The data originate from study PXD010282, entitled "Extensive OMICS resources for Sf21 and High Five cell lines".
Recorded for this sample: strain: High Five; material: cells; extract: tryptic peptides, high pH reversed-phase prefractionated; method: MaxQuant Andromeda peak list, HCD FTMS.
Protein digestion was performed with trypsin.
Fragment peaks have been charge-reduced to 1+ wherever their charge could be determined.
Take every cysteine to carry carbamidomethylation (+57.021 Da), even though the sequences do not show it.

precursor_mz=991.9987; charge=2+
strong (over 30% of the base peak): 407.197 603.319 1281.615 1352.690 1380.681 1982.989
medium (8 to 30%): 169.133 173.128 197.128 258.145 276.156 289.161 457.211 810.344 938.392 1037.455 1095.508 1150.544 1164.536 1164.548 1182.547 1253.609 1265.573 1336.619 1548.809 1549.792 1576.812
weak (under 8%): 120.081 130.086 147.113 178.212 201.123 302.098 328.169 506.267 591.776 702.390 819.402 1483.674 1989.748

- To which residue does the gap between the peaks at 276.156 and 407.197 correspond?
  The spacing of 131.041 matches methionine (M), whose residue mass is 131.040.

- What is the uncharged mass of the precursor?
  Computed: 1981.983 Da. Method: (m/z − 1.00728) × 2.

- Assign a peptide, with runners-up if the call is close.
  ESFRDALFESVVPVMEK, probability 0.99

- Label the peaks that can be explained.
  1380.681 [b12] | 1982.989 [precursor] | 603.319 [y5] | 1352.690 [a12] | 1281.615 [b11] | 407.197 [y3] | 1182.547 [b10] | 197.128 [int(VP)] | 1164.536 [b10-H2O] | 457.211 [int(PVME)] | 1576.812 [b14] | 1095.508 [b9] | 258.145 [y2-H2O] | 1548.809 [a14] | 169.133 [int(VP-CO)] | 276.156 [y2] | 120.081 [imm. F] | 328.169 [int(PVM)] | 147.113 [y1] | 591.776 [b10^2+] | 702.390 [y6] | 819.402 [b7] | 506.267 [y4] | 130.086 [y1-NH3]